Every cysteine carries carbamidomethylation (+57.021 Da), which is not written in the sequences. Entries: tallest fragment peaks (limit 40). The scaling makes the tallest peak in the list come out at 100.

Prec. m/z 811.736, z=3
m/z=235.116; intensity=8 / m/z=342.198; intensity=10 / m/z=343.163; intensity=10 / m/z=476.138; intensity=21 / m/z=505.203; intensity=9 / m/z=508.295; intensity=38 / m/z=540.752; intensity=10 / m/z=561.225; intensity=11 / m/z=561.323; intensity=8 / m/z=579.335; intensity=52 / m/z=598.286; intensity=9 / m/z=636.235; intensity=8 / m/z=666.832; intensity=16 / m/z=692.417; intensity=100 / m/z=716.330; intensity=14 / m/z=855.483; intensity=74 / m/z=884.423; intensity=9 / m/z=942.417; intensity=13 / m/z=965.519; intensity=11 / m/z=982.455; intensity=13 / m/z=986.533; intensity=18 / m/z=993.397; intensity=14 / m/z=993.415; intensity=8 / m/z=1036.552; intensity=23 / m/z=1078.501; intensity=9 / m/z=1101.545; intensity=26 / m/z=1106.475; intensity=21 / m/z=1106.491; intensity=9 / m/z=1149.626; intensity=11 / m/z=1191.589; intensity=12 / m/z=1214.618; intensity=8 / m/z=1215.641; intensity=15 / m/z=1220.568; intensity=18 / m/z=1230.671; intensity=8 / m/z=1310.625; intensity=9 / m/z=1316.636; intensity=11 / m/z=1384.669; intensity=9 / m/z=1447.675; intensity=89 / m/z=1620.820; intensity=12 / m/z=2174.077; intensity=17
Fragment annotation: 235.116 (int(PH)); 343.163 (int(DNL)); 505.203 (b4); 508.295 (y4); 579.335 (y5); 636.235 (b5); 666.832 (b11(2+)); 692.417 (y6); 855.483 (y7); 986.533 (y8); 993.397 (b8); 1101.545 (y9); 1106.491 (b9); 1214.618 (y10); 1447.675 (b12)
Peptide: M[Oxidation]LDEMKDNLLLDMYLAPHVR (0.75); or MLDEM[Oxidation]KDNLLLDMYLAPHVR (0.25)
The site of the modification is ambiguous.
Species: Mus musculus

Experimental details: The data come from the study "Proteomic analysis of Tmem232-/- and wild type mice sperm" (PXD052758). Origin (species): Mus musculus. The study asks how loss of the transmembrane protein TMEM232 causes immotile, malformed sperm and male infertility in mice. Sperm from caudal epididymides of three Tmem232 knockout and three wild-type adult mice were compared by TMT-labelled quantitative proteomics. Conditions of this sample: material: sperm from caudal epididymis; time: 8 weeks old; multiplexed genotypes: Tmem232 knockout and wild type. Proteolytic enzyme: trypsin. Spectrometer: timsTOF Pro. These are deconvoluted peaks, so an ion of higher charge, the precursor included, can appear at its 1+ m/z.